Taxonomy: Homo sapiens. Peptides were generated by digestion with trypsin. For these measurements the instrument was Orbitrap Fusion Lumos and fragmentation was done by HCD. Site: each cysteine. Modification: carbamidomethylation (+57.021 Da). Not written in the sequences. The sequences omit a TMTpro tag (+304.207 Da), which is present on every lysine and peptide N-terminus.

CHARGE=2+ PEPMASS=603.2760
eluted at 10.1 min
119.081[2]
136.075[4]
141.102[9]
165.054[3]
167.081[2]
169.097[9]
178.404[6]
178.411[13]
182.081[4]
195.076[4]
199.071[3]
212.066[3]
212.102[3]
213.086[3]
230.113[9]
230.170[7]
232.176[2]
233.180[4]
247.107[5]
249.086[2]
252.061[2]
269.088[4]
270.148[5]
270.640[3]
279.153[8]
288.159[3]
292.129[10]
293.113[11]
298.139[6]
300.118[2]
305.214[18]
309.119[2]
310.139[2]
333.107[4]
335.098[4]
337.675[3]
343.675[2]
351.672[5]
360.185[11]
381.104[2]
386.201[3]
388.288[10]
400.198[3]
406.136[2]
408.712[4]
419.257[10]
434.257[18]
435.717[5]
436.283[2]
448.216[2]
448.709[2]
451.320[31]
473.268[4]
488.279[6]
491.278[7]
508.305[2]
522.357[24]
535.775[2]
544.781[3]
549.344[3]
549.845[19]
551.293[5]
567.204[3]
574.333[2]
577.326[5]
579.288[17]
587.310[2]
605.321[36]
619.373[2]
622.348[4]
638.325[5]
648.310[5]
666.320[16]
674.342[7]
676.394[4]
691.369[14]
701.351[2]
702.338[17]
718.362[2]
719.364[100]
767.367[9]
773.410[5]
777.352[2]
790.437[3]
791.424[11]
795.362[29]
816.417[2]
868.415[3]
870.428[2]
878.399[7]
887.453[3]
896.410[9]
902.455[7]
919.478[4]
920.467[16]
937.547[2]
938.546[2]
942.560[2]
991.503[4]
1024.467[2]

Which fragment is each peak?
mz,ion
182.081,y1 +Y
310.139,y2 +Q
419.257,b1 +N
579.288,b2 +C
666.320,b3 +S
795.362,b4 +E
896.410,b5 +T
1024.467,b6 +Q
292.129,y2-H2O
293.113,y2-NH3
648.310,b3-H2O
777.352,b4-H2O
878.399,b5-H2O
551.293,a2
638.325,a3
767.367,a4
868.415,a5
136.075,Y immonium
305.214,cleaved tag

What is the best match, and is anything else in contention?
NCSETQY (prob. 0.99)

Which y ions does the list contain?
y1 and y2.